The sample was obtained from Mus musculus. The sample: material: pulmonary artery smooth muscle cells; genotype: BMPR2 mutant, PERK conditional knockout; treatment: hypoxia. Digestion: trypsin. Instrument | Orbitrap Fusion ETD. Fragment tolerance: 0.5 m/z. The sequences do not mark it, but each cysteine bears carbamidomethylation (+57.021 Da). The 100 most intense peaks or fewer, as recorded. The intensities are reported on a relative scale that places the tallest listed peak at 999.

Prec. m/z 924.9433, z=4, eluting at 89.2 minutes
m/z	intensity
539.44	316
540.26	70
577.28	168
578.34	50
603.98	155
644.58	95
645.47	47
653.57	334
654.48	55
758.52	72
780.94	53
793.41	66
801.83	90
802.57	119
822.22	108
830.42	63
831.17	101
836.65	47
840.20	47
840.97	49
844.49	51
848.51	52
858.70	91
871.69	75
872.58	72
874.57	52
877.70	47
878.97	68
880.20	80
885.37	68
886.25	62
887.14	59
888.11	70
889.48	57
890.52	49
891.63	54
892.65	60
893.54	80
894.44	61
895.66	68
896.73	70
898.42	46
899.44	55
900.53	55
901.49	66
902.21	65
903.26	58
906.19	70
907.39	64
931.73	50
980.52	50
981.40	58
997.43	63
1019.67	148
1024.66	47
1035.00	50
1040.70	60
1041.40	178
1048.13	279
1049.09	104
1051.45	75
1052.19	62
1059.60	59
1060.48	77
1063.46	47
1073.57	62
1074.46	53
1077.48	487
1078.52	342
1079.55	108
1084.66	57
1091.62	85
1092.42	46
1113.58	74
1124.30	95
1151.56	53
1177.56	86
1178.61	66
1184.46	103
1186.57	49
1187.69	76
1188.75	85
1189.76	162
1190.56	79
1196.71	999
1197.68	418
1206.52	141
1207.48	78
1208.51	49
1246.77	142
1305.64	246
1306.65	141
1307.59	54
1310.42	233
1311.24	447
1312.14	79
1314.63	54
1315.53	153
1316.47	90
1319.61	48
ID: KIGYNPDTVAFVPISGWN(+0.98)GDNMLEPSANMPWFK (75%) / KIGYNPDTVAFVPISGWNGDN(+0.98)MLEPSANMPWFK (10%)
Precursor neutral mass: 3695.744 Da
Identified fragments (first sequence): 539.44 = y9++; 577.28 = y4; 578.34 = y4 isotope; 603.98 = b11++ or y10++; 653.57 = b12++; 801.83 = b15++; 822.22 = y6; 830.42 = b16++; 889.48 = b8; 980.52 = y8; 1019.67 = y17++; 1048.13 = y18++; 1060.48 = y9-NH3; 1077.48 = y9; 1078.52 = y9 isotope; 1091.62 = y19++; 1124.30 = b21++; 1189.76 = b22++; 1196.71 = y21++; 1206.52 = y10; 1207.48 = y10 isotope; 1305.64 = b12; 1306.65 = b12 isotope